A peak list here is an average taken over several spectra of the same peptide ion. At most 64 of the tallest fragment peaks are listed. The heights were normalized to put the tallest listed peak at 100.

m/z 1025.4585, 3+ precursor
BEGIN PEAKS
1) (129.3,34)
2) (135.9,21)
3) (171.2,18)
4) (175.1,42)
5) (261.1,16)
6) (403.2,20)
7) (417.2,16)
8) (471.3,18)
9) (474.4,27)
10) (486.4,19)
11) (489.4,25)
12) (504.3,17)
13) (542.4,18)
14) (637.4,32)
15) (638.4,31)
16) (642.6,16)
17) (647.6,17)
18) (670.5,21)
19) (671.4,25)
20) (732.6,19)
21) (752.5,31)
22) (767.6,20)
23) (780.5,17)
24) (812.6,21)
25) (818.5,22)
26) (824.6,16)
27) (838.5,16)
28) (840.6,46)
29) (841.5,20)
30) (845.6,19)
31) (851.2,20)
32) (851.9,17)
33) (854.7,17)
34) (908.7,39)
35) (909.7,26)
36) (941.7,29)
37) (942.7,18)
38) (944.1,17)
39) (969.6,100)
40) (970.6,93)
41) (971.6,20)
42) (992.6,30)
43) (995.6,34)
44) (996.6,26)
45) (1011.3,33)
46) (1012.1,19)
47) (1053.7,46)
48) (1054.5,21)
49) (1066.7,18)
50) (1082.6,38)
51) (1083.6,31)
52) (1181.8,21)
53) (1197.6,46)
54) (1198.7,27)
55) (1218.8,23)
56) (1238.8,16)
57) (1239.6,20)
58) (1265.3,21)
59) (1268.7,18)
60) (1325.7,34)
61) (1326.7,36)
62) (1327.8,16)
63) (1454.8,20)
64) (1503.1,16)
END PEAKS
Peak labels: 175.1 y1, 403.2 y3, 471.3 b4, 474.4 y4, 542.4 b5, 637.4 y5, 671.4 b6, 752.5 y6, 908.7 y8, 909.7 y8 13C, 995.6 y9, 996.6 y9 13C, 1082.6 y10, 1083.6 y10 13C, 1197.6 y11, 1198.7 y11 13C, 1239.6 b12, 1268.7 y12, 1325.7 y13, 1454.8 y14
Matches: {"DRAQAQ(+0.98)GLEPN(+0.98)GFSFEGADSSGVDYALDR": "90%", "DRAQ(+0.98)AQGLEPN(+0.98)GFSFEGADSSGVDYALDR": "5%"}
The peaks do not settle the modification site.
PTMs: deamidation on Q6 and deamidation on N11; Calculated monoisotopic mass: 3073.3537 Da; Intensity explained: 34%; Cleavages seen: 16 of 28

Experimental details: Biological source: Zea mays. Ions fragmented via HCD. Fragment masses are of low resolution, good to about 0.5 m/z.